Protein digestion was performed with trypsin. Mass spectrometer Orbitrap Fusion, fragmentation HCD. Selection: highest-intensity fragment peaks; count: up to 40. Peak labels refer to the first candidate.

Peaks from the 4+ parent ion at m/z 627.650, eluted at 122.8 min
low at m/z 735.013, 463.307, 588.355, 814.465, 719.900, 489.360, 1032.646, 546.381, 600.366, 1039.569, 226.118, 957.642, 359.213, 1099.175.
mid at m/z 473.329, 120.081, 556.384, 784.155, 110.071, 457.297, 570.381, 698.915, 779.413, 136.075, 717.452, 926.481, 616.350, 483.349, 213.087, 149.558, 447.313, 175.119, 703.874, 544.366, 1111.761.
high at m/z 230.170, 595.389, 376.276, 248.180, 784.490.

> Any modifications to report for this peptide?
Modified: yes (a TMT 6/10/11-plex tag on the N-terminus, a TMT 6/10/11-plex tag on K8, a TMT 6/10/11-plex tag on K11 and a TMT 6/10/11-plex tag on K14).

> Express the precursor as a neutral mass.
It is 2506.571 Da, since (m/z − 1.00728) × 4 gives that value.

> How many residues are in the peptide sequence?
Number of residues: 14.

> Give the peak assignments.
y1 +K[TMT6plex] at 376.276, y2 +P at 473.329, y3 +A at 544.366, y6 +PLK[TMT6plex] at 1111.761, y6^2 at 556.384, y7^2 +K[TMT6plex] at 735.013, b1 +[TMT6plex]-E at 359.213, b4 +SGL at 616.350, b5 +Y at 779.413, b6 +F at 926.481, b7 +I at 1039.569, b8^2 +K[TMT6plex] at 698.915, a4 at 588.355, immonium F at 120.081, immonium Y at 136.075, intact tag at 230.170

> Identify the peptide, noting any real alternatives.
1) [TMT6plex]-ESGLYFIK[TMT6plex]PLK[TMT6plex]APK[TMT6plex]	almost certain
Further peaks fit a co-eluting peptide: [TMT6plex]-VQIFAPDVPQMHVVDHSK[TMT6plex] (4+, m/z 627.10): b2 at 457.297, y2 at 463.307, b3 at 570.381, y3 at 600.366, b4 at 717.452, y5 at 814.465